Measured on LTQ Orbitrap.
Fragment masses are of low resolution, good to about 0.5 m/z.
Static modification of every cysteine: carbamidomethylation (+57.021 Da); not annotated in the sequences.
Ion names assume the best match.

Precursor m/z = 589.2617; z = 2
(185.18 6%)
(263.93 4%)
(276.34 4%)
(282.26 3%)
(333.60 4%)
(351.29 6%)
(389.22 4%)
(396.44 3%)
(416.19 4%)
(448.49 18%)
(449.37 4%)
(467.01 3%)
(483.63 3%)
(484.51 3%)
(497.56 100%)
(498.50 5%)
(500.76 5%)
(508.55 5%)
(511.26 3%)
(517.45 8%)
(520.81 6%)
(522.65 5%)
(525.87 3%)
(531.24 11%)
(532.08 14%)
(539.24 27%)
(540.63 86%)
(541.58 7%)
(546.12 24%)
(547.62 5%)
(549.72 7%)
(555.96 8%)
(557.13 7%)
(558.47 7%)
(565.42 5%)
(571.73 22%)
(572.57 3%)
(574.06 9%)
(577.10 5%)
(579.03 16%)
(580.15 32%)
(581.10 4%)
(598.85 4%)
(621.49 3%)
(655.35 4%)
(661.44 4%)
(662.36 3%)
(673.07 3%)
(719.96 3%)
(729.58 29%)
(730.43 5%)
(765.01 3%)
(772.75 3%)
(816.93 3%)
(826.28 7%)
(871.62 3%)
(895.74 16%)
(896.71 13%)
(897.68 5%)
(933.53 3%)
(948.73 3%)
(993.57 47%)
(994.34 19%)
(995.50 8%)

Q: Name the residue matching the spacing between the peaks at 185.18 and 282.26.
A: Gap of 97.08 observed, consistent with residue mass 97.05 for proline (P).

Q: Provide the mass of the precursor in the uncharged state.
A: 1176.509 Da, obtained as 2 × (m/z − 1.00728).

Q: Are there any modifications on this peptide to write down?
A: Yes, namely phosphorylation on S4.

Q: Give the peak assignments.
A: 276.34 y2, 389.22 y3, 517.45 y4, 729.58 y6, 993.57 y8, 497.56 y8++, 185.18 b2, 282.26 b3, 661.44 b6, 895.74 y8-H3PO4, 351.29 b4-H3PO4, 933.53 b9-H3PO4, 448.49 b5-H3PO4 or y8-H3PO4++, 546.12 y9++ or b5, 540.63 prec-H3PO4++, 580.15 prec-H2O++, 730.43 y6 isotope

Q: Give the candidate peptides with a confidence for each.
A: SPPS(+79.97)PDQIEK, 99%

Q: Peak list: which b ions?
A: b2, b3 and b6.

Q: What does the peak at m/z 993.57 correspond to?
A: m/z 993.57 is identified as y8, representing the last 8 residues (PSPDQIEK), charge 1+.